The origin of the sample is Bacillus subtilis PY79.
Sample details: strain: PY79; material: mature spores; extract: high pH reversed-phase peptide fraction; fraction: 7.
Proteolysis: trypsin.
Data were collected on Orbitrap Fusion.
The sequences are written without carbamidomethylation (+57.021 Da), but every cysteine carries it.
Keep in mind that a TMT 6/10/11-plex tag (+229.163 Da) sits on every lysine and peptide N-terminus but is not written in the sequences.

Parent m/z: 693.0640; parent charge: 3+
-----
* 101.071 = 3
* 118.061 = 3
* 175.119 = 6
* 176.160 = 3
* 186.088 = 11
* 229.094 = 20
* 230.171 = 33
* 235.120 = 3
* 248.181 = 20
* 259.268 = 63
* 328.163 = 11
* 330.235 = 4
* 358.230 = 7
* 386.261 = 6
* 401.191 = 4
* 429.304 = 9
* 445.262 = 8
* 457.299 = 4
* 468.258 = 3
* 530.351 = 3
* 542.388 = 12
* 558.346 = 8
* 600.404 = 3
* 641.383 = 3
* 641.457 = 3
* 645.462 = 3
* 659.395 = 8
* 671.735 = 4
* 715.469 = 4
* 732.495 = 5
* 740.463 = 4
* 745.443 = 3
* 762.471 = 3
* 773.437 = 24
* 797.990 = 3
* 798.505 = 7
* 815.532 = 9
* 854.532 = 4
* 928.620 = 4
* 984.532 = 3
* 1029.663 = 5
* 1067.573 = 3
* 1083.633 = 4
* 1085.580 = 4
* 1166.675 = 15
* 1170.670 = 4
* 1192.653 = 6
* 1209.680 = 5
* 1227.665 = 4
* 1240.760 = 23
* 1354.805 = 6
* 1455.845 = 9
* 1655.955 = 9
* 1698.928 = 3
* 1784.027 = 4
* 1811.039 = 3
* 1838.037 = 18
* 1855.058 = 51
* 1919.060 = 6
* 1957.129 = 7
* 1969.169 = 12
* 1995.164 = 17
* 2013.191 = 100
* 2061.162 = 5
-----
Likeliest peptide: QSITNPNTIM[Oxidation]SIKR [0.90]
Calculated mass: 2076.1767 Da
Intensity explained: 29%
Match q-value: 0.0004
Protein match: Chaperone protein DnaK (dnaK, P17820)
Taxon: Bacillus subtilis
Ions assigned: 175.119 = y1; 645.462 = y3; 732.495 = y4; 358.230 = b1; 445.262 = b2; 558.346 = b3; 659.395 = b4; 773.437 = b5; 984.532 = b7; 1085.580 = b8; 715.469 = y4-NH3; 815.532 = y5-CH4SO; 928.620 = y6-CH4SO; 1029.663 = y7-CH4SO; 1240.760 = y9-CH4SO; 1354.805 = y10-CH4SO; 1455.845 = y11-CH4SO; 641.383 = b4-H2O; 1067.573 = b8-H2O; 330.235 = a1; 530.351 = a3; 745.443 = a5; 671.735 = p-CH4SO^3+; 101.071 = imm(Q); 230.171 = intact tag